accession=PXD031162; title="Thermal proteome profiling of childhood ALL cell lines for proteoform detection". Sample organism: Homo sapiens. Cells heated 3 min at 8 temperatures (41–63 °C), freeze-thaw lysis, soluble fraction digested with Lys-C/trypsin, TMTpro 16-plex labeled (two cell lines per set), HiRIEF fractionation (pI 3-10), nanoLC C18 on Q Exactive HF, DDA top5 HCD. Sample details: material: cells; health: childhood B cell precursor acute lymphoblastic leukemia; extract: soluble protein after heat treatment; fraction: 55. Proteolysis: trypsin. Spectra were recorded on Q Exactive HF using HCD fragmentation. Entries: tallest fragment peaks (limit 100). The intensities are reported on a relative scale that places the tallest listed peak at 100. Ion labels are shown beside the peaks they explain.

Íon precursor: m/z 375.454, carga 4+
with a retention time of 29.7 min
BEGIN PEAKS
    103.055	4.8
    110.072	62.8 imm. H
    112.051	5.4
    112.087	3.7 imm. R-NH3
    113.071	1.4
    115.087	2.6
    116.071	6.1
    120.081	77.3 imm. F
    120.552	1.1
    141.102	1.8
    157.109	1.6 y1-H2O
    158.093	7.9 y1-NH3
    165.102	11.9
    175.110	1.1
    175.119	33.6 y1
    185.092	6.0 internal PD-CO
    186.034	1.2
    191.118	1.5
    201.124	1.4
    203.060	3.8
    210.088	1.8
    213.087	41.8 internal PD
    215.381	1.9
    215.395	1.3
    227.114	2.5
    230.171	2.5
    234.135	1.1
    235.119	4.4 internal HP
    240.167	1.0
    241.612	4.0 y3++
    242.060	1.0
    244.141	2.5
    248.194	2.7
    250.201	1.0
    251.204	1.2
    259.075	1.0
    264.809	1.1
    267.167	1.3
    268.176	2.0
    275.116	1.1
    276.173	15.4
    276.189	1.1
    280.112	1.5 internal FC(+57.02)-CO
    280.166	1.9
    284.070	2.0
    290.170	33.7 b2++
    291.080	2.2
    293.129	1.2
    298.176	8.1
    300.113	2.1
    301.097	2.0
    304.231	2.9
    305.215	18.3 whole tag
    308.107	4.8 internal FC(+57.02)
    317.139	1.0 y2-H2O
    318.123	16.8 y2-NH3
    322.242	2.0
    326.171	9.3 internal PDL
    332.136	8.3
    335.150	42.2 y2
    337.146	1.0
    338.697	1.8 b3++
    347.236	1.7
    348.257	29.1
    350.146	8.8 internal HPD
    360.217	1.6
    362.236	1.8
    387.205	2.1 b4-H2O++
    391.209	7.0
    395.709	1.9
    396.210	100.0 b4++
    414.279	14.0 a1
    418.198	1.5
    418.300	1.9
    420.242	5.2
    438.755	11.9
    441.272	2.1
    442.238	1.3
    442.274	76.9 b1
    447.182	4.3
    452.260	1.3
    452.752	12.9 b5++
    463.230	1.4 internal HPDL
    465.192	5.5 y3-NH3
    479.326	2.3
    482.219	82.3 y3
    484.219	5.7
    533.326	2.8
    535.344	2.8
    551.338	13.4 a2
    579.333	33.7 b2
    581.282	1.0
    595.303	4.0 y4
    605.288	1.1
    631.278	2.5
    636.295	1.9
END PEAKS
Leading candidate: (+304.21)-HHPDLIFC(+57.02)R 0.99
Chemical formula: C61[13C]7H104N18[15N]2O16S | Monoisotopic mass: 1497.7835 Da | Intensity explained: 77% | Bonds covered: 8 of 8 | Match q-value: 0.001 | Protein match: PHD finger-like domain-containing protein 5A (PHF5A, Q7RTV0) | Precursor neutral mass: 1497.787 Da